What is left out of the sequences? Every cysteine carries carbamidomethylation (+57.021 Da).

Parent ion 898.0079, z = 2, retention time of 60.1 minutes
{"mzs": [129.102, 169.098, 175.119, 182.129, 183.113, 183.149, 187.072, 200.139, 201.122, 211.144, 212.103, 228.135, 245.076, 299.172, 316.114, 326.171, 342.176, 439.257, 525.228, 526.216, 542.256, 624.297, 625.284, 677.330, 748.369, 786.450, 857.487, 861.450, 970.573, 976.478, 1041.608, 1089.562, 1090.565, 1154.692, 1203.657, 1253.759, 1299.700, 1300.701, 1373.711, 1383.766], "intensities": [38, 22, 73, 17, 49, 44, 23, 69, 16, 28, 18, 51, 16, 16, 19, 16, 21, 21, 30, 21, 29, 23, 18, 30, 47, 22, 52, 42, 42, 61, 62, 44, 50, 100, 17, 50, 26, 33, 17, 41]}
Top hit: DAAGNLVLAIAQEQLIR (very high)
Elemental formula: C78H135N23O25; Precursor error: +0.7 ppm; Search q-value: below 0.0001; Protein: Acyl-CoA thioesterase II (FRAAL3002, Q0RLF8); Position in protein: 245-261; Organism: Frankia alni; Precursor neutral mass: 1794.001 Da; Order taken from the database: D1-A2, A3-L6, Q12-I16
Ion assignments:
175.119	y1 +R
786.450	y6
857.487	y7 +A
970.573	y8 +I
1041.608	y9 +A
1154.692	y10 +L
1253.759	y11 +V
187.072	b2 +DA
542.256	b6
525.228	b6-NH3
624.297	b7-NH3

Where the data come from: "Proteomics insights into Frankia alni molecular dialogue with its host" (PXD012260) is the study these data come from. Biological source: Frankia alni ACN14a. Sample conditions: strain: ACN14a. Proteolysis was carried out with trypsin. The instrument used was Q Exactive.